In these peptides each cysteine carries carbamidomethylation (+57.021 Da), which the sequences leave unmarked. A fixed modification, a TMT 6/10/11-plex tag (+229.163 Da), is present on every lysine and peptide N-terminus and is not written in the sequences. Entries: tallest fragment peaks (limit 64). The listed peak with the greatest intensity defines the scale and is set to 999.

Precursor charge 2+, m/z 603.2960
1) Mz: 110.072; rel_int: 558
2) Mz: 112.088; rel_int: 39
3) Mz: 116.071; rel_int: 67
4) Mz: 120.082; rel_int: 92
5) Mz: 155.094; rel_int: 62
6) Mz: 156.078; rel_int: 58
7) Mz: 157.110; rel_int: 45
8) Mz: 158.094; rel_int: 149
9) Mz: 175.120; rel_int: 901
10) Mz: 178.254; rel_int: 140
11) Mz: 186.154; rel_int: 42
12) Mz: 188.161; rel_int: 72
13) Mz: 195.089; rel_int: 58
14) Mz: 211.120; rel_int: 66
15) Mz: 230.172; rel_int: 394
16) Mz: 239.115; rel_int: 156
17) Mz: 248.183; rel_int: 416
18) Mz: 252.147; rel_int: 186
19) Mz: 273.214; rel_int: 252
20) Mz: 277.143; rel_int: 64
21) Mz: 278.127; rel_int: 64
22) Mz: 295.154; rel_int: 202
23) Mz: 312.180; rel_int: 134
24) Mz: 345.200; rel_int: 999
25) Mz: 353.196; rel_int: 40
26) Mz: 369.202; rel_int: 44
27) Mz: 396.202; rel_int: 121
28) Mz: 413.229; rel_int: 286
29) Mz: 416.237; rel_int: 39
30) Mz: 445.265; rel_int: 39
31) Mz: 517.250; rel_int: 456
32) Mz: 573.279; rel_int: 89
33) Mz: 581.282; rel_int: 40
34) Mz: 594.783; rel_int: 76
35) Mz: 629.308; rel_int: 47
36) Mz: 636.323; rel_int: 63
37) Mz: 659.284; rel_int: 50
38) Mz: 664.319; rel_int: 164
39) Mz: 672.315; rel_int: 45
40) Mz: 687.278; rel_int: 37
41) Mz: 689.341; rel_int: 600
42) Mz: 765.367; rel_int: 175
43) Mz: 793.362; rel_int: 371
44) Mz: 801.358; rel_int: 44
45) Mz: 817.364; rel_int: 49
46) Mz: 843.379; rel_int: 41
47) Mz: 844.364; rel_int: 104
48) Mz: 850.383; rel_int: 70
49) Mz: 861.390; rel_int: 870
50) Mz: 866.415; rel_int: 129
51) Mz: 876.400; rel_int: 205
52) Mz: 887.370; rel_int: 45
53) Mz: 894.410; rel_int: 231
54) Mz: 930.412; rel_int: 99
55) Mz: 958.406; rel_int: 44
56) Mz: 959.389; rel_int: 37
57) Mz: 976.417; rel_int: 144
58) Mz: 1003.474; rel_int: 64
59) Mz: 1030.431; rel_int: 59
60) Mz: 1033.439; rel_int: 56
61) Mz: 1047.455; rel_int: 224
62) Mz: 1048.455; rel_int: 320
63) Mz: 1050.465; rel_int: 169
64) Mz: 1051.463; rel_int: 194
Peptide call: N[+0.9840]GDFETHR
Confidence: 99%
PTMs: deamidation on N1
Monoisotopic mass: 1204.5676 Da
Cleavages seen: 6 of 7
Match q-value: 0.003
Precursor neutral mass: 1204.577 Da
Order not shown by the fragments: G2-D3
Labelled peaks:
1) Mz: 110.072; rel_int: 558; label: imm H
2) Mz: 112.088; rel_int: 39; label: imm R-NH3
3) Mz: 116.071; rel_int: 67; label: ?
4) Mz: 120.082; rel_int: 92; label: imm F
5) Mz: 155.094; rel_int: 62; label: ?
6) Mz: 156.078; rel_int: 58; label: ?
7) Mz: 157.110; rel_int: 45; label: y1-H2O
8) Mz: 158.094; rel_int: 149; label: y1-NH3
9) Mz: 175.120; rel_int: 901; label: y1
10) Mz: 178.254; rel_int: 140; label: ?
11) Mz: 186.154; rel_int: 42; label: ?
12) Mz: 188.161; rel_int: 72; label: ?
13) Mz: 195.089; rel_int: 58; label: ?
14) Mz: 211.120; rel_int: 66; label: internal TH-CO
15) Mz: 230.172; rel_int: 394; label: cleaved tag
16) Mz: 239.115; rel_int: 156; label: internal TH
17) Mz: 248.183; rel_int: 416; label: ?
18) Mz: 252.147; rel_int: 186; label: ?
19) Mz: 273.214; rel_int: 252; label: ?
20) Mz: 277.143; rel_int: 64; label: ?
21) Mz: 278.127; rel_int: 64; label: ?
22) Mz: 295.154; rel_int: 202; label: y2-NH3
23) Mz: 312.180; rel_int: 134; label: y2
24) Mz: 345.200; rel_int: 999; label: b1
25) Mz: 353.196; rel_int: 40; label: ?
26) Mz: 369.202; rel_int: 44; label: ?
27) Mz: 396.202; rel_int: 121; label: y3-NH3
28) Mz: 413.229; rel_int: 286; label: y3
29) Mz: 416.237; rel_int: 39; label: ?
30) Mz: 445.265; rel_int: 39; label: ?
31) Mz: 517.250; rel_int: 456; label: b3
32) Mz: 573.279; rel_int: 89; label: ?
33) Mz: 581.282; rel_int: 40; label: ?
34) Mz: 594.783; rel_int: 76; label: precursor-NH3++
35) Mz: 629.308; rel_int: 47; label: ?
36) Mz: 636.323; rel_int: 63; label: a4
37) Mz: 659.284; rel_int: 50; label: ?
38) Mz: 664.319; rel_int: 164; label: b4
39) Mz: 672.315; rel_int: 45; label: y5-NH3
40) Mz: 687.278; rel_int: 37; label: ?
41) Mz: 689.341; rel_int: 600; label: y5
42) Mz: 765.367; rel_int: 175; label: a5
43) Mz: 793.362; rel_int: 371; label: b5
44) Mz: 801.358; rel_int: 44; label: ?
45) Mz: 817.364; rel_int: 49; label: ?
46) Mz: 843.379; rel_int: 41; label: y7-H2O
47) Mz: 844.364; rel_int: 104; label: y7-NH3
48) Mz: 850.383; rel_int: 70; label: ?
49) Mz: 861.390; rel_int: 870; label: y7
50) Mz: 866.415; rel_int: 129; label: a6
51) Mz: 876.400; rel_int: 205; label: b6-H2O
52) Mz: 887.370; rel_int: 45; label: ?
53) Mz: 894.410; rel_int: 231; label: b6
54) Mz: 930.412; rel_int: 99; label: ?
55) Mz: 958.406; rel_int: 44; label: ?
56) Mz: 959.389; rel_int: 37; label: ?
57) Mz: 976.417; rel_int: 144; label: ?
58) Mz: 1003.474; rel_int: 64; label: ?
59) Mz: 1030.431; rel_int: 59; label: ?
60) Mz: 1033.439; rel_int: 56; label: ?
61) Mz: 1047.455; rel_int: 224; label: ?
62) Mz: 1048.455; rel_int: 320; label: ?
63) Mz: 1050.465; rel_int: 169; label: ?
64) Mz: 1051.463; rel_int: 194; label: ?

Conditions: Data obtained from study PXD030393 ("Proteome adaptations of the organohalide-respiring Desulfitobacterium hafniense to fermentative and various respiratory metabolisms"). Sample origin: Desulfitobacterium hafniense DCB-2. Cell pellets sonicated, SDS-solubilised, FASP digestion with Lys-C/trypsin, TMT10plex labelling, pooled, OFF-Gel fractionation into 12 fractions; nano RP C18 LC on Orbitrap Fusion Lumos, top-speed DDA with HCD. Sample conditions: strain: DCB-2; material: cells; extract: OFF-Gel peptide fraction; fraction: 01. Proteins were digested with trypsin. Measured on Orbitrap Fusion Lumos (HCD).